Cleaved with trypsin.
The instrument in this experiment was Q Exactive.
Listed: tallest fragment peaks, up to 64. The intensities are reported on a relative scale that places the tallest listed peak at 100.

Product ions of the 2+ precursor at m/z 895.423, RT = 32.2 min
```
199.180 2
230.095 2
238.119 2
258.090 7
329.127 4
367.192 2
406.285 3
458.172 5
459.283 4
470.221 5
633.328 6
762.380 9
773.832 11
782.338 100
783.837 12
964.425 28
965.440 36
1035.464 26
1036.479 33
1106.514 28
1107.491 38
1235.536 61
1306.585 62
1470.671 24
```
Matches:
* LIPC[+57.0215]AEAASDENASVSR	99%
Modified residues: carbamidomethylation on C4 | Theoretical neutral mass: 1788.8312 Da | Bonds covered: 8 of 16 | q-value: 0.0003 | Measured neutral mass: 1788.831 Da
Marked peaks: a2 at 199.180, int(PC[+57.0215]-CO) at 230.095, int(PC[+57.0215]) at 258.090, int(PC[+57.0215]A) at 329.127, int(PC[+57.0215]AE) at 458.172, y6 at 633.328, y7 at 762.380, y15-NH3++ at 773.832, y15++ at 782.338, y9 at 964.425, y10 at 1035.464, y11 at 1106.514, y12 at 1235.536, y13 at 1306.585